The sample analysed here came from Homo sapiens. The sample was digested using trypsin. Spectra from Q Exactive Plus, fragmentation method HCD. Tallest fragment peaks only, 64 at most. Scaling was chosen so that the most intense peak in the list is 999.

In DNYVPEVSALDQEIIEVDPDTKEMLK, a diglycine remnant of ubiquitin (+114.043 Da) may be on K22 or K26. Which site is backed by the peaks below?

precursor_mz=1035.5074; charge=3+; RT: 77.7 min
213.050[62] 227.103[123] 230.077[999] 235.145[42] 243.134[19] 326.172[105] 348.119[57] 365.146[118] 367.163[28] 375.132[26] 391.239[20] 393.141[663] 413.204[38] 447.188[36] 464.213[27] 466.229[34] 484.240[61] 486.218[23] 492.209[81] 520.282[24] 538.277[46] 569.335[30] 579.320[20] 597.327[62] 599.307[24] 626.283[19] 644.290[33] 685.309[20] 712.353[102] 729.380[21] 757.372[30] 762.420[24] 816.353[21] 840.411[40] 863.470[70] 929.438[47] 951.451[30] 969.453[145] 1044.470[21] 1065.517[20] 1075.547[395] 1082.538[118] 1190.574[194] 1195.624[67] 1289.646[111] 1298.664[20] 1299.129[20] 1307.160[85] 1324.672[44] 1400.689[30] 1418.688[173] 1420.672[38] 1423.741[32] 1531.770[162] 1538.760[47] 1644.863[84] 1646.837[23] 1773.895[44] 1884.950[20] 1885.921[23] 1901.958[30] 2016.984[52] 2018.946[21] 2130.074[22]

Modification at K22 explains y_3 at 391.239 and y_4 at 520.282; modification at K26 does not. DNYVPEVSALDQEIIEVDPDTK[GG]EMLK, modified at K22.

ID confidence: almost certain
Labelled peaks:
213.050 → b_2-NH3
227.103 → internal PE
230.077 → b_2
243.134 → internal EI
326.172 → internal VPE
365.146 → a_3
375.132 → b_3-H2O
391.239 → y_3
393.141 → b_3
413.204 → internal PEVS
464.213 → a_4
484.240 → internal PEVSA
486.218 → internal LDQE
492.209 → b_4
520.282 → y_4
538.277 → y_8^2
597.327 → internal PEVSAL
762.420 → y_5
816.353 → internal PDTK[GG]EM
863.470 → y_6
1075.547 → y_8
1190.574 → y_9
1289.646 → y_10
1307.160 → y_22^2
1400.689 → y_11-H2O
1418.688 → y_11
1531.770 → y_12
1644.863 → y_13
1773.895 → y_14
1901.958 → y_15
2016.984 → y_16
2130.074 → y_17